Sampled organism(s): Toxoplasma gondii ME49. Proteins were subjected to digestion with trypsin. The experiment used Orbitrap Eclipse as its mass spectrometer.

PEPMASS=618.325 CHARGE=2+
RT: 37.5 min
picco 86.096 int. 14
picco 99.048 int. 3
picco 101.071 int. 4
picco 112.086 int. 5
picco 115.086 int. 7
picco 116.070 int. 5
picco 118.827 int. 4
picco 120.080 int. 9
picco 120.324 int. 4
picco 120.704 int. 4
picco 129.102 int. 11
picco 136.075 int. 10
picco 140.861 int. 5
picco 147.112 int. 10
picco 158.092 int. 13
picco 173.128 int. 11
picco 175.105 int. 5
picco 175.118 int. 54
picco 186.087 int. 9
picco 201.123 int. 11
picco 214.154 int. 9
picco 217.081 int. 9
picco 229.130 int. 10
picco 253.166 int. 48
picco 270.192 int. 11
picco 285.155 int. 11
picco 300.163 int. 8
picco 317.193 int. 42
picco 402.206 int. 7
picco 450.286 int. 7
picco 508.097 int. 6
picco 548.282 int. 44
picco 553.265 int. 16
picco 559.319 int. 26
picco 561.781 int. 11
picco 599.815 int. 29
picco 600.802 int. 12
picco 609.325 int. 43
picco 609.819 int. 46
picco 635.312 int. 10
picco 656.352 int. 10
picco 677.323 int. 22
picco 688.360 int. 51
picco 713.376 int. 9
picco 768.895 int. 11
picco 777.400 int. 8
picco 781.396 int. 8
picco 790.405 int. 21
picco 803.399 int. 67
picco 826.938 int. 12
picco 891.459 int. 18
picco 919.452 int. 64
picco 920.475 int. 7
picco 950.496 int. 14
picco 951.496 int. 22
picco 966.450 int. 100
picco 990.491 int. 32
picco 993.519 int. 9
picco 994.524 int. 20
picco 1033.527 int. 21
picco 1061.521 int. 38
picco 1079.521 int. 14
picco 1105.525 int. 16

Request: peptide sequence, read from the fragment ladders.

The 2+ precursor ion, m/z 618.325, has neutral mass 1234.635 Da.

Take water plus a proton (19.018) as the start and read the y series from the C-terminus:
y1 175.118: +156.100 = R
y3 317.193: +142.075 = maybe A + A
y5 559.319: +242.126 = perhaps E + L/I, or K + N (order unknown)
y6 688.360: +129.041 = E
y7 803.399: +115.039 = D
y8 966.450: +163.051 = Y
From the final y ion to the whole peptide (MH+): 269.19 = perhaps L/I + R (order unknown)

Reading from the N-terminal end, the b series starts at a proton (1.007):
b2 270.192: +269.185 = perhaps L/I + R (order unknown)
b4 548.282: +278.090 = perhaps D + Y, or F + M, or M + M(+15.99) (order unknown)
b5 677.323: +129.041 = E
b6 790.405: +113.082 = L/I
b7 919.452: +129.047 = E
b8 990.491: +71.039 = A
b9 1061.521: +71.030 = A
From the last b ion up to MH+ less water: 156.11 = R

Partial sequence: [269.185 Da]YDELEAAR. Mass does not tell L from I, so L stands for either.

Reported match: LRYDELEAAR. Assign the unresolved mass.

269.185: LR, 269.185 by calculation
The whole peptide comes to 1234.631 Da, against 1234.635 measured.

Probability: 99%
Identified fragments: 966.450 y(8) | 803.399 y(7) | 919.452 b(7) | 175.118 y(1) | 688.360 y(6) | 253.166 b(2)-NH3 | 548.282 b(4) | 609.325 parent-H2O++ | 317.193 y(3) | 1061.521 b(9) | 990.491 b(8) | 559.319 y(5) | 677.323 b(5) | 1033.527 a(9) | 790.405 b(6) | 891.459 a(7) | 553.265 y(9)-NH3++ | 1105.525 y(9)-NH3 | 86.096 imm. L/I | 158.092 y(1)-NH3 | 270.192 b(2) | 561.781 y(9)++ | 229.130 y(2)-NH3 | 136.075 imm. Y | 300.163 y(3)-NH3 | 112.086 imm. R-NH3